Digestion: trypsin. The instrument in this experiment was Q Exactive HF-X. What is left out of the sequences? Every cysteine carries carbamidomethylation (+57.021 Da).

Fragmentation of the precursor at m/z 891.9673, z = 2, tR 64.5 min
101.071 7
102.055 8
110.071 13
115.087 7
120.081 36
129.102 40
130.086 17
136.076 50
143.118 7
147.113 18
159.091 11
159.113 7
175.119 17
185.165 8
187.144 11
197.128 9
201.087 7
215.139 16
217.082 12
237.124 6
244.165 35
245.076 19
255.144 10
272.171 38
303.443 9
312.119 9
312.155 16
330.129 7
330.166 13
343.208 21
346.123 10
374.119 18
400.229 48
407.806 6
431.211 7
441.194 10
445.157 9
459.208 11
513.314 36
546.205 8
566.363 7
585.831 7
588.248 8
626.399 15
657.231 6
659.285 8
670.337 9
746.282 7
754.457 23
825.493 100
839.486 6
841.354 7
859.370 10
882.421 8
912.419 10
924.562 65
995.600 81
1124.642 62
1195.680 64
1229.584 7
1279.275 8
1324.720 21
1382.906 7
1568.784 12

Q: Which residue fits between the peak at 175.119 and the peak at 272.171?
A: Gap 97.052: proline (P), residue mass 97.053.

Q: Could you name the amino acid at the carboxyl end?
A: Arginine (R).

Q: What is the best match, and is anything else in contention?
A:
#1 LTDEEAEAVAQILGAPR | 0.99

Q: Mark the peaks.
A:
y1 175.119
y2 272.171
y3 343.208
y4 400.229
y5 513.314
y6 626.399
y7 754.457
y8 825.493
y9 924.562
y10 995.600
y11 1124.642
y12 1195.680
y13 1324.720
y15 1568.784
b2 215.139
b3 330.166
b4 459.208
b5 588.248
b6 659.285
b8 859.370
y2-17 255.144
b2-18 197.128
b3-18 312.155
b4-18 441.194
b8-18 841.354
a2 187.144
a4 431.211
internal EA 201.087
internal TD 217.082
internal DE 245.076
internal EEA-18 312.119
internal EEA 330.129
internal TDE 346.123
internal DEE 374.119
internal DEEA 445.157
immonium Q 101.071
immonium E 102.055

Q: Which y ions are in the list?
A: y1, y2, y3, y4, y5, y6, y7, y8, y9, y10, y11, y12, y13 and y15.

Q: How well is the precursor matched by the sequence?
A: The m/z calculates to 891.9652, so the error is +2.3 ppm.

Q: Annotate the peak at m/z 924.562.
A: The peak at m/z 924.562 belongs to y9, i.e. the last 9 residues (VAQILGAPR), charge 1+.